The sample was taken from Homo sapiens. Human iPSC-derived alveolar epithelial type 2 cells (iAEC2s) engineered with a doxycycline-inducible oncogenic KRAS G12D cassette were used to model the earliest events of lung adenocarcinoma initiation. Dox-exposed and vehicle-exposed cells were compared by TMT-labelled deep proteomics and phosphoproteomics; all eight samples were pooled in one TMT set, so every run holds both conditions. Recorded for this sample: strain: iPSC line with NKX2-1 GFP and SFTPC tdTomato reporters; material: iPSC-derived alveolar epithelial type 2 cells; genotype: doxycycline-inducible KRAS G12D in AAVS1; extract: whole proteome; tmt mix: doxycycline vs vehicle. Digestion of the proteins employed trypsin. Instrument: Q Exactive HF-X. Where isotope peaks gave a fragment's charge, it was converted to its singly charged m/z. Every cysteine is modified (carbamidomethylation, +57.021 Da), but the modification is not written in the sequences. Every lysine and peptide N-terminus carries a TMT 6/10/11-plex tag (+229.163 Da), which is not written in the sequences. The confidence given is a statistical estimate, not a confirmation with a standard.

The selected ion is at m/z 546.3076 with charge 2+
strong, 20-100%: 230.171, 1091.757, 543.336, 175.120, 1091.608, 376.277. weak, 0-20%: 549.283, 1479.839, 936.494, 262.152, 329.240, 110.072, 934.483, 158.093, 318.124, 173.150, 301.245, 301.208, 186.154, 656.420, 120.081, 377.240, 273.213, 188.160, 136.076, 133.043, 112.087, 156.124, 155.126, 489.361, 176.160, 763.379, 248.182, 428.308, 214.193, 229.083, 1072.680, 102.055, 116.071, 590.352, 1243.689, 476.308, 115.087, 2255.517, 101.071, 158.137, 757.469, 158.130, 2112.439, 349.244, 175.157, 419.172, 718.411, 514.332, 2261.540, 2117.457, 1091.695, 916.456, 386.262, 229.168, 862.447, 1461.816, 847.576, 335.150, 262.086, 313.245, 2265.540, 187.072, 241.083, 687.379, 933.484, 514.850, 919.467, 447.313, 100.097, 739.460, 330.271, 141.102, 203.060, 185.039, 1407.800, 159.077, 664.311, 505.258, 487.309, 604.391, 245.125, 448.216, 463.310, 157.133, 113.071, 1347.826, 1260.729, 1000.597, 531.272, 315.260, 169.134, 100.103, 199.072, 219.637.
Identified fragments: y1 175.12; y2 335.15; y4 549.28; y5 664.31; y6 763.38; b1 329.24; b2 428.31; b3 543.34; b4 656.42; b5 757.47; y1-NH3 158.09; y2-NH3 318.12; y3-NH3 419.17; y4-H2O 531.27; b5-H2O 739.46; a1 301.25; parent 1091.61; immonium R-NH3 112.09; immonium C(cam) 133.04; intact tag 230.17
Candidate: VVDLTCR (secure, 99%)
Molecular formula: C43[13C]4H83N12[15N]O14S; Theoretical neutral mass: 1090.6008 Da; Precursor error: -0.1 ppm; Matched intensity: 45%; Cleavages seen: 6 of 6; Neutral mass: 1090.601 Da; Residues the ladder does not order: none